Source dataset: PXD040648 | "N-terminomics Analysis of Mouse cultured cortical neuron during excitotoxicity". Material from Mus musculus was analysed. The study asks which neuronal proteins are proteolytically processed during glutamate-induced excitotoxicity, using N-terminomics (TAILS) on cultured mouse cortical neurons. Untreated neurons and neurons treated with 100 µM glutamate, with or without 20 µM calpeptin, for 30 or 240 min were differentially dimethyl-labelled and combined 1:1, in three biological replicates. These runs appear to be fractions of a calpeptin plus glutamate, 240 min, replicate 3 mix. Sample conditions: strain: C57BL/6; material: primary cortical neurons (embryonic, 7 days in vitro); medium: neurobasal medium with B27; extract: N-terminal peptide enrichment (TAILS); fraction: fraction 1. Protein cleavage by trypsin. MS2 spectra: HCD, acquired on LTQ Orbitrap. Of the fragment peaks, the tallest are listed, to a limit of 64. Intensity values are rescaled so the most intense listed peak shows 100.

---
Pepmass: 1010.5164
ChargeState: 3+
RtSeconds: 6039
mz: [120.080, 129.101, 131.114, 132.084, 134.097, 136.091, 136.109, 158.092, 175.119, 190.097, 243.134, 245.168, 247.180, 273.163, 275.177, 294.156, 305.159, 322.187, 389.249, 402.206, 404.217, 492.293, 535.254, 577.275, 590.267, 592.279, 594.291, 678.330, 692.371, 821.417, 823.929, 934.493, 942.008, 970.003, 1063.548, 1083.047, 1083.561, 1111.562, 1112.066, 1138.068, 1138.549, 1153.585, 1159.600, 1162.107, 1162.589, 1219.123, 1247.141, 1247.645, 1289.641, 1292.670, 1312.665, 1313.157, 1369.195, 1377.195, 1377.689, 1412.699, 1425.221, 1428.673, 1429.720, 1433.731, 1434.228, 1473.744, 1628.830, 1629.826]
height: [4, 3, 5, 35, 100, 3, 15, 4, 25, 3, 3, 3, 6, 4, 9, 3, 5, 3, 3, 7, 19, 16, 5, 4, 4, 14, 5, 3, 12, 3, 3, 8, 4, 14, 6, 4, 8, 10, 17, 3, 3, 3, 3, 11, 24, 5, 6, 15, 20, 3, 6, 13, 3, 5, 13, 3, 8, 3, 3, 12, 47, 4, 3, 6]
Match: [+32.0564]-MLEMGITGPEGHVLSRPEELEAEAVFR
Confidence: fairly high
Modified residues: a deuterated dimethyl label on the N-terminus
Molecular formula: C132H209[2H]4N35O42S2
Monoisotopic mass: 3028.5300 Da
Cleavages seen: 17 of 26
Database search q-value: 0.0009
Neutral mass: 3028.527 Da
Assigned peaks:
mz,ion
175.119,y_1
322.187,y_2
492.293,y_4
692.371,y_6
821.417,y_7
934.493,y_8
1063.548,y_9
1289.641,y_11
970.003,y_17^2+
1083.047,y_19^2+
1111.562,y_20^2+
1162.107,y_21^2+
1247.141,y_23^2+
1312.665,y_24^2+
1377.195,y_25^2+
1433.731,y_26^2+
594.291,b_5
158.092,y_1-NH3
305.159,y_2-NH3
402.206,y_7-H2O^2+
1628.830,y_14-NH3
1153.585,y_21-NH3^2+
1425.221,y_26-NH3^2+
136.109,a_1
294.156,internal GHV
120.080,imm. F
1112.066,y_20^2+ isotope
1247.645,y_23^2+ isotope
1313.157,y_24^2+ isotope
1377.689,y_25^2+ isotope
1629.826,y_14-NH3 isotope